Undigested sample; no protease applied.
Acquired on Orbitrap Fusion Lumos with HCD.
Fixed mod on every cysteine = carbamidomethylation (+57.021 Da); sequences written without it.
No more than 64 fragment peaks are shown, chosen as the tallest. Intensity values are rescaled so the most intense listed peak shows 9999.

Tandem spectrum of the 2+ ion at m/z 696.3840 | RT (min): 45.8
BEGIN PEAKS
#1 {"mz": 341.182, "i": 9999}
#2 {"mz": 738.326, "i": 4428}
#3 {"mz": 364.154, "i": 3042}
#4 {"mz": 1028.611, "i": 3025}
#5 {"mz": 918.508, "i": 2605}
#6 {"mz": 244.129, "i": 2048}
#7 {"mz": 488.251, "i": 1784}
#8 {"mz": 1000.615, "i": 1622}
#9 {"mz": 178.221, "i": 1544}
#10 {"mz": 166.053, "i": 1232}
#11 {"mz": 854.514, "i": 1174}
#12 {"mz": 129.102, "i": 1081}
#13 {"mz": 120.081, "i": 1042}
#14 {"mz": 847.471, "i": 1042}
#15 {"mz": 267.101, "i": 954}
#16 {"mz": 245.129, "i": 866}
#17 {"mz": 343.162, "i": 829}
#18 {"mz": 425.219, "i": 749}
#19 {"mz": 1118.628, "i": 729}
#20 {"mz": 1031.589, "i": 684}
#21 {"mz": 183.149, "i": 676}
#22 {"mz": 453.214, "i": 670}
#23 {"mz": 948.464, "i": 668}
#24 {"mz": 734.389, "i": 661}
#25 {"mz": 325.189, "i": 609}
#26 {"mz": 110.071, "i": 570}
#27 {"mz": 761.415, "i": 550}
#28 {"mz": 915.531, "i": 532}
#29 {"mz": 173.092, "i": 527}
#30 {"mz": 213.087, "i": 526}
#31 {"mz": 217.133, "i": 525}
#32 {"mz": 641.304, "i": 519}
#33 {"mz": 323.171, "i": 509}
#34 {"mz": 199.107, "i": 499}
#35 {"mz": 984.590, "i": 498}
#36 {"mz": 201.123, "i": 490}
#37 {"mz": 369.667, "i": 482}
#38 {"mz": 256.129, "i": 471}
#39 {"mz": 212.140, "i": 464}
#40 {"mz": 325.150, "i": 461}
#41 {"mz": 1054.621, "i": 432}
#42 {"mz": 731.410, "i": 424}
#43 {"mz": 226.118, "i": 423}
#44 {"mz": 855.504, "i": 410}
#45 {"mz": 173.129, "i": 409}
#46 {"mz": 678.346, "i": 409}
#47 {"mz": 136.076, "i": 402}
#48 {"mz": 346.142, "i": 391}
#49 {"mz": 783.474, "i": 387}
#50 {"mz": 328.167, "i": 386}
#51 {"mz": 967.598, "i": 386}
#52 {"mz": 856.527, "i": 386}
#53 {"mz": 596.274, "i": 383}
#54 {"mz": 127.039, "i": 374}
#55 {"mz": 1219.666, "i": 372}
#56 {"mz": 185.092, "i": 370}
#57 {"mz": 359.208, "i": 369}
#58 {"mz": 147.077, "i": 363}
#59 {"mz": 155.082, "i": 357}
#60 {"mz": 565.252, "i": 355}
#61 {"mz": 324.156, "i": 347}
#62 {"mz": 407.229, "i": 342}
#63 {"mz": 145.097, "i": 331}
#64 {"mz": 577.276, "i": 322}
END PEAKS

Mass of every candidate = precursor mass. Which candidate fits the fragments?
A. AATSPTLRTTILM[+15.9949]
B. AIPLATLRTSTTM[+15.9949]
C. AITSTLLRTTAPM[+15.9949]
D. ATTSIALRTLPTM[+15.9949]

D, i.e. ATTSIALRTLPTM[+15.9949]. Matched fragment ions of the b and y series: 2 for A, 2 for B, 3 for C and 12 for D.

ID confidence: very high, 99%
What each peak is:
  145.097 a2
  155.082 b2-H2O
  166.053 y1
  173.092 b2
  256.129 b3-H2O
  267.101 y2
  343.162 b4-H2O
  346.142 y3-H2O
  364.154 y3
  734.389 y6
  783.474 y7-CH4SO
  847.471 y7
  854.514 y8-CH4SO
  915.531 b9
  918.508 y8
  967.598 y9-CH4SO
  1000.615 a10
  1028.611 b10
  1031.589 y9
  1054.621 y10-CH4SO
  1118.628 y10
  1219.666 y11